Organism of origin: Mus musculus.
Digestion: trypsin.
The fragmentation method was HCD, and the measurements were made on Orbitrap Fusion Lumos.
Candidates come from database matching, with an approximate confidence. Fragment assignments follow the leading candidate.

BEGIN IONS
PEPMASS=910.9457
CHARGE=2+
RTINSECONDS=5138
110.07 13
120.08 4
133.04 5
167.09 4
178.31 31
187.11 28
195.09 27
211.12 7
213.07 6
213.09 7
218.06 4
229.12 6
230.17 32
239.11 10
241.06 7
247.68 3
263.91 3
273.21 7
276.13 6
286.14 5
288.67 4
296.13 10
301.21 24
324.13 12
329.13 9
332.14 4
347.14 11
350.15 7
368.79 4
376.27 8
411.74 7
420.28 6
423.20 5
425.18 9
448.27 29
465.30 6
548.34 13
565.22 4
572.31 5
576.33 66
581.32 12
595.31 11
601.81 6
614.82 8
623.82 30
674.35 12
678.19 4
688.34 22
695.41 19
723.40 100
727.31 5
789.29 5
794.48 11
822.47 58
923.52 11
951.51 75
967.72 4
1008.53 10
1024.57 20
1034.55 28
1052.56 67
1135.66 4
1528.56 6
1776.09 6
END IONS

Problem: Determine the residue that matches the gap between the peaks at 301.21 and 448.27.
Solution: The peaks are 147.06 apart, matching phenylalanine (F) with residue mass 147.07.

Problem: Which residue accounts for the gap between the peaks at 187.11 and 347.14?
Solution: The residue mass of cysteine (C) with carbamidomethylation is 160.03, which matches the gap of 160.03.

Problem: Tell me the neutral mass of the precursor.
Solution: Result 1819.877 Da; calc: (m/z − 1.00728) × 2.

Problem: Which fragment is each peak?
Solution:
| m/z | ion |
|---|---|
| 110.07 | immonium H |
| 120.08 | immonium F |
| 133.04 | immonium C(cam) |
| 167.09 | internal HG-CO |
| 187.11 | y2+ |
| 195.09 | internal HG |
| 211.12 | internal TH-CO |
| 229.12 | internal VE |
| 230.17 | tag ion |
| 239.11 | internal TH |
| 273.21 | a1+ |
| 276.13 | internal FQ |
| 286.14 | internal GEV |
| 296.13 | internal THG |
| 301.21 | b1+ |
| 324.13 | internal HGE |
| 329.13 | y3-H2O+ |
| 347.14 | y3+ |
| 420.28 | a2+ |
| 423.20 | internal FQF |
| 425.18 | internal ETHG |
| 448.27 | b2+ |
| 548.34 | a3+ |
| 576.33 | b3+ |
| 595.31 | b8++ |
| 614.82 | b9-H2O++ |
| 623.82 | b9++ |
| 688.34 | b10++ |
| 695.41 | a4+ |
| 723.40 | b4+ |
| 794.48 | a5+ |
| 822.47 | b5+ |
| 923.52 | a6+ |
| 951.51 | b6+ |
| 1024.57 | a7+ |
| 1034.55 | b7-H2O+ |
| 1052.56 | b7+ |

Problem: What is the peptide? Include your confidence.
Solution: [+229.1629]-AFQFVETHGEVC[+57.0215]PA
Match confidence: 0.99

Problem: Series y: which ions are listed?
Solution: y2 and y3.

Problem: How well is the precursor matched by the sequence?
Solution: The calculated m/z is 910.9456, so the error is +0.1 ppm.

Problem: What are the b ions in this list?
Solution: b1, b2, b3, b4, b5, b6, b7, b8, b9 and b10.

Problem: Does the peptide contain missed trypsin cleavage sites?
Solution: Count: 0.